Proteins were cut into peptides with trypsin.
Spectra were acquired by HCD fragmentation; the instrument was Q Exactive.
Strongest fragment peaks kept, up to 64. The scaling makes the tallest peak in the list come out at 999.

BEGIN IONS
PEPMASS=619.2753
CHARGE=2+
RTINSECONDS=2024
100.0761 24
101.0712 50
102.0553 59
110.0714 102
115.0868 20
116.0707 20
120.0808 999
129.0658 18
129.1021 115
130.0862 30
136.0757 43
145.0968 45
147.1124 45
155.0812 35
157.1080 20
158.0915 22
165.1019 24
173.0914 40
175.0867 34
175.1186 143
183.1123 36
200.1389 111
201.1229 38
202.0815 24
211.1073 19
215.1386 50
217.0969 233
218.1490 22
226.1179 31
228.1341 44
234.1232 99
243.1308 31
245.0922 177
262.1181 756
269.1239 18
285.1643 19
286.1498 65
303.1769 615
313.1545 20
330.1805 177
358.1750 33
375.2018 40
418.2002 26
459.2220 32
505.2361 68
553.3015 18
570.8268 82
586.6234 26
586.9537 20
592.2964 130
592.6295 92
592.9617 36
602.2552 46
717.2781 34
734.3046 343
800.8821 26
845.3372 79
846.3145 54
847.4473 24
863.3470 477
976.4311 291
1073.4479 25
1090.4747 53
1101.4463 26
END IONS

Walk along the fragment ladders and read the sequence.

The 2+ precursor at m/z 619.2753 corresponds to a neutral mass of 1236.536 Da.

y ladder as read from the C-terminus, with water plus a proton (19.018) as the base:
y1 175.1186: +156.1008 = R
y2 303.1769: +128.0583 = Q
y3 418.2002: +115.0233 = D
y4 505.2361: +87.0359 = S
y6 734.3046: +229.0685 = maybe D + N; order not shown
y7 863.3470: +129.0424 = E
y8 976.4311: +113.0841 = L/I
y9 1090.4747: +114.0436 = N
MH+ minus the last y ion: 147.07 = F

b ions in order from the N-terminus, measured from a proton (1.007):
b2 262.1181: +261.1108 = maybe F + N; order not shown
b3 375.2018: +113.0837 = L/I

Result: FNLE[gap 229.0685]SDQR, incomplete where a mass is shown. Leu and Ile weigh the same, so both are written L.

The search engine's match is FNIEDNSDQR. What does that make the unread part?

DN weighs 229.070, for the gap of 229.0685.
The peptide's calculated mass is 1236.537 Da.

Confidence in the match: very strong, 99%
Peak identities:
imm(F): 120.08
b2: 262.12
y2: 303.18
y7: 863.35
y6: 734.30
y8: 976.43
b2-NH3: 245.09
y1: 175.12
int. NI-CO: 200.14
a2: 234.12
y7-H2O: 845.34
y4: 505.24
y2-NH3: 286.15
imm(E): 102.06
y7-NH3: 846.31
y9: 1090.47
imm(Q): 101.07
int. NI: 228.13
b3: 375.20
y6-NH3: 717.28
b3-NH3: 358.18
y3: 418.20
y9-NH3: 1073.45
int. NS: 202.08
y1-NH3: 158.09
y1-H2O: 157.11
y2-H2O: 285.16